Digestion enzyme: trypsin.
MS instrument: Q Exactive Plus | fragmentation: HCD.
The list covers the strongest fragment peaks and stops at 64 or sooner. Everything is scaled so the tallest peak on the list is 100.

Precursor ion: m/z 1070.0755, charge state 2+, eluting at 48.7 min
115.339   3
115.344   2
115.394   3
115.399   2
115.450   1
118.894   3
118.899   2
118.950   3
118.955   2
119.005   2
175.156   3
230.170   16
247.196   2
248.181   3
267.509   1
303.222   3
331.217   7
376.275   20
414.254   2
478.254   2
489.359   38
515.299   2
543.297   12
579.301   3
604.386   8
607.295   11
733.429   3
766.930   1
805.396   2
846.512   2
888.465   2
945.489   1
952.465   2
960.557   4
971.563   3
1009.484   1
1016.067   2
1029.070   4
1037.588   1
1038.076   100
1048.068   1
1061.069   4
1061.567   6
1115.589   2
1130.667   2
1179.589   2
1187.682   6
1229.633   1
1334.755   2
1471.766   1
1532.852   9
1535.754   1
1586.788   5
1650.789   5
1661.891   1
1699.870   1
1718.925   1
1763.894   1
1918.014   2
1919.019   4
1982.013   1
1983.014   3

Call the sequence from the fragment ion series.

A neutral mass of 2138.136 Da follows from the precursor at m/z 1070.0755 with charge 2+.

y ions in order from the C-terminus, measured from water plus a proton (19.018):
y1 376.275: +357.257 = K(+229.16)
y2 489.359: +113.084 = L/I
y3 604.386: +115.027 = D
y4 733.429: +129.043 = E
y5 846.512: +113.083 = L/I
y6 960.557: +114.045 = N
y8 1130.667: +170.110 = a mass that would fit A + V, or G + L/I
y9 1187.682: +57.015 = G
y10 1334.755: +147.073 = F
y12 1532.852: +198.097 = a mass that would fit P + T
y13 1661.891: +129.039 = E
Between the last y ion and the whole peptide (MH+): 477.25 = a mass that would fit M(+15.99) + T, after taking off the terminal +229.16

From the N-terminus, the b series, with one proton (1.007) as its origin:
b1 331.217: +330.210 = T with the terminal +229.16
b2 478.254: +147.037 = M(+15.99)
b3 607.295: +129.041 = E
b5 805.396: +198.101 = a mass that would fit P + T
b6 952.465: +147.069 = F
b7 1009.484: +57.019 = G
b9 1179.589: +170.105 = a mass that would fit A + V, or G + L/I
b? 1535.754: +356.165 = an unread stretch
b? 1650.789: +115.035 = D
Step from the last b ion to MH+ less water: 470.34 = a mass that would fit K(+229.16) + L/I

What the steps support is [TMT6plex]-TM[Oxidation]E[198.101 Da]FG[170.105 Da]NLEDLK[TMT6plex]; they leave the rest open. Read L as L or I.

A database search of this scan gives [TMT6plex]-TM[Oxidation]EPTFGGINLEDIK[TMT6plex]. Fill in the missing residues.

The gap of 198.101 is PT, calculated 198.100.
The gap of 170.105 is GI, calculated 170.106.
The whole peptide comes to 2138.134 Da, against 2138.136 measured.

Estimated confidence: 0.99
Assigned peaks: tag ion 230.170 | a1 303.222 | b1 331.217 | y1 376.275 | b2-CH4SO 414.254 | b2 478.254 | y2 489.359 | b3-CH4SO 543.297 | a3 579.301 | y3 604.386 | b3 607.295 | y4 733.429 | y12(2+) 766.930 | b5 805.396 | y5 846.512 | b6-CH4SO 888.465 | b7-CH4SO 945.489 | b6 952.465 | y6 960.557 | b7 1009.484 | prec-CH4SO(2+) 1038.076 | prec-H2O(2+) 1061.069 | prec-NH3(2+) 1061.567 | b9-CH4SO 1115.589 | y8 1130.667 | b9 1179.589 | y9 1187.682 | b10-CH4SO 1229.633 | y10 1334.755 | b12-CH4SO 1471.766 | y12 1532.852 | b12 1535.754 | b13-CH4SO 1586.788 | b13 1650.789 | y13 1661.891 | b14-CH4SO 1699.870